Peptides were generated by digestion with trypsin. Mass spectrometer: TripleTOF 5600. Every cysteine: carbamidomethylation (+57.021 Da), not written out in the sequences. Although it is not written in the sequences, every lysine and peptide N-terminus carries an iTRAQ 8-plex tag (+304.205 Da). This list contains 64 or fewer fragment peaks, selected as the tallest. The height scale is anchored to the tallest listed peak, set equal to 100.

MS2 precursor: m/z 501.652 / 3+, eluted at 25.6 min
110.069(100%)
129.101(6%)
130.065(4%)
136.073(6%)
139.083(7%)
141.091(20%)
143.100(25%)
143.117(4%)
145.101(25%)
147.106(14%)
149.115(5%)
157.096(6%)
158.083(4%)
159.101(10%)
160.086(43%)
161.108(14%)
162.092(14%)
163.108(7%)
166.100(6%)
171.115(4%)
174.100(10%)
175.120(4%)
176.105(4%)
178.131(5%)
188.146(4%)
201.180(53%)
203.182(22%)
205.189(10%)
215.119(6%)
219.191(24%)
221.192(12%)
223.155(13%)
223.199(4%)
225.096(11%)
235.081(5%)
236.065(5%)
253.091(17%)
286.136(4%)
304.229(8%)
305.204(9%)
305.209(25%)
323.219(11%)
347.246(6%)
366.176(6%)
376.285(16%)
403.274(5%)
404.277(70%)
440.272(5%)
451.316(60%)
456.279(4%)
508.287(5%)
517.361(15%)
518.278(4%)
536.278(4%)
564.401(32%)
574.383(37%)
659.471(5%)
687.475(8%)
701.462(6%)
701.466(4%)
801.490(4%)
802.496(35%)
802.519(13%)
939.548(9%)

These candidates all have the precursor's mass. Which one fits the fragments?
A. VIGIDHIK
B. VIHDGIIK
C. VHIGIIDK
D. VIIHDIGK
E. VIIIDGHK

Answer: A

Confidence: near certain, 99%
Peaks accounted for: 110.07 imm(H), 225.10 internal DH-CO, 253.09 internal DH, 286.14 internal GID, 305.21 cleaved tag, 366.18 internal IDH, 376.29 a1, 404.28 b1, 451.32 y1, 456.28 y5-H2O++, 517.36 b2, 564.40 y2, 574.38 b3, 659.47 a4, 687.48 b4, 701.46 y3, 802.50 b5, 939.55 b6